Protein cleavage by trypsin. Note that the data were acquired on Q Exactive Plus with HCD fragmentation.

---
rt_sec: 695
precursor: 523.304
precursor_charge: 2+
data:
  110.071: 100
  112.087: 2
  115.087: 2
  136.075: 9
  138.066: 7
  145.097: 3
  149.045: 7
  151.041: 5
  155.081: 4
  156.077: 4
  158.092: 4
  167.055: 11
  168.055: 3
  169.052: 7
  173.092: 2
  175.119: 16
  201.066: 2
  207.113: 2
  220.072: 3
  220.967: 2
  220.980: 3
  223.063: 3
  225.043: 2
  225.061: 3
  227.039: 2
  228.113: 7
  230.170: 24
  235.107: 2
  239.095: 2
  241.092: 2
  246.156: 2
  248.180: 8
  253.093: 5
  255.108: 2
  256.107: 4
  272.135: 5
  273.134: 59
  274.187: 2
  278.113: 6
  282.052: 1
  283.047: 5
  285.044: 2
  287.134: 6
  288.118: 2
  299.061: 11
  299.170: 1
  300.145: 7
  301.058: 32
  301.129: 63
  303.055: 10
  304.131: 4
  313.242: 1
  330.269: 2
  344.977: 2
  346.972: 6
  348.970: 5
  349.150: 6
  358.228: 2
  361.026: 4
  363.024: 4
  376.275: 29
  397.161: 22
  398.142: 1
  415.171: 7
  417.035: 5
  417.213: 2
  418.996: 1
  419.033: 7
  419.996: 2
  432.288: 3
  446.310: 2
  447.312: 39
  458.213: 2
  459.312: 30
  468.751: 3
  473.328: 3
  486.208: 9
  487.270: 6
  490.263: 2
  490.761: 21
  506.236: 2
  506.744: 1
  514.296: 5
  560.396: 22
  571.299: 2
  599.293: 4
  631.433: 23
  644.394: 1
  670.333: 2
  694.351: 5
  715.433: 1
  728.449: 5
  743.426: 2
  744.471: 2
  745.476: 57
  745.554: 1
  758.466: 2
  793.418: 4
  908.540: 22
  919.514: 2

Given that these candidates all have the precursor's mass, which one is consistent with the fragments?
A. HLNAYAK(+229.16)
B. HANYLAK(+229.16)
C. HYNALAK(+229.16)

Best fit: C

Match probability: 99%
Fragment annotation:
imm H 110.071
imm Y 136.075
whole tag 230.170
a2 273.134
internal YN 278.113
internal NAL 299.170
b2 301.129
internal YNA 349.150
y1 376.275
b3-H2O 397.161
b3-NH3 398.142
b3 415.171
y2 447.312
a4 458.213
b4 486.208
precursor-H2O(2+) 514.296
y3 560.396
a5 571.299
b5 599.293
y4 631.433
b6 670.333
y5-NH3 728.449
y5 745.476
y6 908.540